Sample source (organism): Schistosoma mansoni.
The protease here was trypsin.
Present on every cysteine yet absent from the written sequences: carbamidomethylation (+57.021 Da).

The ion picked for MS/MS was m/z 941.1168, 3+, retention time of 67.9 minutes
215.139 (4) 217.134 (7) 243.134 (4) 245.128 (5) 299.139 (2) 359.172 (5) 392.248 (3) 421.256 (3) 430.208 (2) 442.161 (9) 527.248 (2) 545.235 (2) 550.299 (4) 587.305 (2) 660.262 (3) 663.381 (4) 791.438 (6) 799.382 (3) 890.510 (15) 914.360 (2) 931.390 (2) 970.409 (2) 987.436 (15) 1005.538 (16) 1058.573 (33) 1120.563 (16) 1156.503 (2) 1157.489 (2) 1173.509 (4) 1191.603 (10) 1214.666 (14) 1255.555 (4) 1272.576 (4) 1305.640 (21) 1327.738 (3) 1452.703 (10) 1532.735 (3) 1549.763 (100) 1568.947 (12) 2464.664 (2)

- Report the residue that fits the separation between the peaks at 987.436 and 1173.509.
  Taking the difference yields 186.073, in agreement with tryptophan (W), residue mass 186.079.

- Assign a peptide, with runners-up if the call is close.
  IETKDDNGNWVPFNADDVQLEFVR
Estimated probability: 99%

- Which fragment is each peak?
  - y13, 1549.76
- y11, 1305.64
- y9, 1120.56
- y8, 1005.54
- y7, 890.51
- b9, 987.44
- y12, 1452.70
- y10, 1191.60
- internal-PF-28, 217.13
- y6, 791.44
- internal-PFN, 359.17
- internal-PF, 245.13
- b10, 1173.51
- b2, 243.13
- y4, 550.30
- a2, 215.14
- b11-17, 1255.56
- b11, 1272.58
- y5, 663.38
- y13-17, 1532.74
- y3, 421.26
- internal-PFNADD, 660.26
- b10-17, 1156.50
- internal-PFNA, 430.21
- b5, 587.31
- b9-17, 970.41
- internal-PFNAD, 545.24
Apparently also in the isolation window: YYDLLGVPVTATEAEIK, charge 2, m/z 941.50; its peaks: b3 442.16, y10 1058.57, y12 1214.67, y13 1327.74